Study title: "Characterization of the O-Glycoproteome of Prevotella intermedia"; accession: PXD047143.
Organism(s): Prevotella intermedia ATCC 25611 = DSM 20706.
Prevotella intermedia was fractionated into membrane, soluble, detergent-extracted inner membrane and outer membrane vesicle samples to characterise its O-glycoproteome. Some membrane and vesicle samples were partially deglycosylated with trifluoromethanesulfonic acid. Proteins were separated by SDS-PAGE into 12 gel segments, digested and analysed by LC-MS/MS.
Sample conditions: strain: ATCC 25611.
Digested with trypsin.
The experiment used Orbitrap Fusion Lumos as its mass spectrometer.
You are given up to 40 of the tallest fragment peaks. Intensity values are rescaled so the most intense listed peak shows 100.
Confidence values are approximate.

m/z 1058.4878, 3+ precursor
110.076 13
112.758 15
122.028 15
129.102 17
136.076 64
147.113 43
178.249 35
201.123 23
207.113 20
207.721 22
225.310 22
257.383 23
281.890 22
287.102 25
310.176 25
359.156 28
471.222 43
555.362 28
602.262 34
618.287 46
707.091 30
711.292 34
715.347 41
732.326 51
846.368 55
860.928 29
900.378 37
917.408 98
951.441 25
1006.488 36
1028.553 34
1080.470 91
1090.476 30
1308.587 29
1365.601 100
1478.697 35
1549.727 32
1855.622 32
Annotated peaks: 129.102 = y1-H2O; 136.076 = Y immonium; 147.113 = y1; 201.123 = int IS; 207.113 = a2; 359.156 = y3-NH3; 471.222 = int NDQI; 602.262 = int PASQM(+15.99)A; 618.287 = y5; 732.326 = y6; 846.368 = y7; 900.378 = y8-NH3; 917.408 = y8; 1006.488 = b9; 1080.470 = y9; 1308.587 = y11; 1365.601 = y12; 1478.697 = y13; 1549.727 = y14
Candidate: FSTSNDQIISPASQM(+15.99)ALGDIYANNNQNDK selected as M+1
Conf.: 85%
Other contenders: something else - 15%
Modified residues: oxidation on M15
Calculated monoisotopic mass: 3171.4415 Da
Share of listed intensity explained: 64%
Neutral mass: 3172.442 Da (M+1 peak)
Order not fixed by the main ion series: F1-I9, S10-M15, D19-I20, N25-D28